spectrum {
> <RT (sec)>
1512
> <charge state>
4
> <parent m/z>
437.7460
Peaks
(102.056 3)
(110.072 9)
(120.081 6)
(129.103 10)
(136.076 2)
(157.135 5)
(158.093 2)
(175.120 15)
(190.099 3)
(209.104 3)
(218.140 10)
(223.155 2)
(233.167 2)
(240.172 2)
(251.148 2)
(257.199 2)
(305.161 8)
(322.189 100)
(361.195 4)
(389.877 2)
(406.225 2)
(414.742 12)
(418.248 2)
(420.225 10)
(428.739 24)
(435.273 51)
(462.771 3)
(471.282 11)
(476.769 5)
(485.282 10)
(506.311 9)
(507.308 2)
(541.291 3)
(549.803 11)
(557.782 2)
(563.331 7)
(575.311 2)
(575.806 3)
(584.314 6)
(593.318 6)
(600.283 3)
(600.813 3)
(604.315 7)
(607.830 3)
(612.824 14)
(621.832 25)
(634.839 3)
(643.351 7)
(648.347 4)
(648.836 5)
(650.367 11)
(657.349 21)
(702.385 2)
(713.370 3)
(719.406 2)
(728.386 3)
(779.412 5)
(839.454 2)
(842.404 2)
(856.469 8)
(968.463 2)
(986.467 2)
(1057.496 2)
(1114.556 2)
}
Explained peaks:
175.120	y1
322.189	y2
435.273	y3
218.140	y3++
506.311	y4
563.331	y5
650.367	y6
779.412	y7
257.199	b2
129.103	b2++
719.406	b6
856.469	b7
428.739	b7++
485.282	b8++
549.803	b9++
593.318	b10++
621.832	b11++
657.349	b12++
158.093	y1-NH3
305.161	y2-NH3
418.248	y3-NH3
240.172	b2-NH3
702.385	b6-NH3
420.225	b7-NH3++
476.769	b8-NH3++
541.291	b9-NH3++
584.314	b10-H2O++
612.824	b11-H2O++
648.347	b12-H2O++
648.836	b12-NH3++
209.104	AH internal
102.056	imm(E)
110.072	imm(H)
120.081	imm(F)
136.076	imm(Y)
Suggested sequence: KKYDLAHIESGAIFR (0.99)
PTMs: none
Chemical formula: C80H126N22O22
Precursor mass error: +7.5 ppm
Matched intensity: 81%
Bonds covered: 10 of 14
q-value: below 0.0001
Organism: Nitratidesulfovibrio vulgaris
Neutral mass: 1746.955 Da
Stretches of unproven order: Y3-A6

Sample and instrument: The study covers Nitratidesulfovibrio vulgaris str. Hildenborough and Methanococcus maripaludis S2. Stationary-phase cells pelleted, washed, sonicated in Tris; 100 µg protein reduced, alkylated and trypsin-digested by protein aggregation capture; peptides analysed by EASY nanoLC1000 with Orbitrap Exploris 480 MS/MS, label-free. Sample conditions: material: whole cells; medium: CCMA medium, anaerobic, 37 °C; time: stationary phase. Digestion was done with trypsin. Instrument: Orbitrap Exploris 480; fragmentation: HCD.